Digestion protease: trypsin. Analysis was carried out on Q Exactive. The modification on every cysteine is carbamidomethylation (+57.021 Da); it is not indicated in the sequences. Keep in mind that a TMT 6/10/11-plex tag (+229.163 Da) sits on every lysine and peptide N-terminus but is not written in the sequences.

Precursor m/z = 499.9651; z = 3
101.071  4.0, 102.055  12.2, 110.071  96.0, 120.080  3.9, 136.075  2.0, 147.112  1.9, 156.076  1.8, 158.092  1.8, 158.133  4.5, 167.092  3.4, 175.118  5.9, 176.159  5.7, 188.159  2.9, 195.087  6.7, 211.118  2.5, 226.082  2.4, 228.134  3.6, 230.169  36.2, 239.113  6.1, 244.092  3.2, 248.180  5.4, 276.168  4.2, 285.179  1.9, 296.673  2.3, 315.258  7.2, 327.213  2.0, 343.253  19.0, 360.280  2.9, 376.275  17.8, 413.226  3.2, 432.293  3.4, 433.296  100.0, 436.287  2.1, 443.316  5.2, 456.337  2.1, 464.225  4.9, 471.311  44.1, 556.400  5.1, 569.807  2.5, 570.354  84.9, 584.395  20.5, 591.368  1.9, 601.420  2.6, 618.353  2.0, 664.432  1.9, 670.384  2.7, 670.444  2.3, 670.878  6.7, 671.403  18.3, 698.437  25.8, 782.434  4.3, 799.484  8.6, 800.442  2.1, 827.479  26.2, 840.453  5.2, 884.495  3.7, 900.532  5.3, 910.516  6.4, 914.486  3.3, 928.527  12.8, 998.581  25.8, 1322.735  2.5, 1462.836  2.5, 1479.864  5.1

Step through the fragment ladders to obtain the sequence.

The precursor has m/z 499.9651 and charge 3+, which gives a neutral mass of 1496.873 Da.

y-ion ladder, read starting at the C-terminus, from H2O plus a proton (19.018):
y1 376.275: +357.257 = K(+229.16)
y2 433.296: +57.021 = G
y3 570.354: +137.058 = H
y4 671.403: +101.049 = T
y5 800.442: +129.039 = E
y6 914.486: +114.044 = N
What is left from the last y ion to MH+: 583.39 = a gap of unknown composition

Starting from a proton (1.007), the b series reads from the N-terminus:
b1 343.253: +342.246 = L/I with the terminal +229.16
b2 471.311: +128.058 = Q
b3 584.395: +113.084 = L/I
b4 698.437: +114.042 = N
b5 827.479: +129.042 = E
b6 928.527: +101.048 = T
From the final b ion to the full peptide (MH+, water subtracted): 551.34 = a gap of unknown composition

The matching sequence is IQLNETHGK, which has a calculated mass of 1496.872 Da. The mass differences alone cannot distinguish L from I.

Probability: 0.99
Explained peaks:
immonium Q: 101.071
immonium E: 102.055
immonium H: 110.071
int HG-CO: 167.092
int HG: 195.087
int TH-CO: 211.118
int NE-H2O: 226.082
int LN: 228.134
cleaved tag: 230.169
int TH: 239.113
int NE: 244.092
a1: 315.258
b1: 343.253
y1: 376.275
y2: 433.296
a2: 443.316
b2: 471.311
a3: 556.400
y8-NH3++: 569.807
y3: 570.354
b3: 584.395
a4: 670.444
y4: 671.403
b4: 698.437
y5-H2O: 782.434
a5: 799.484
y5: 800.442
b5: 827.479
a6: 900.532
b6-H2O: 910.516
y6: 914.486
b6: 928.527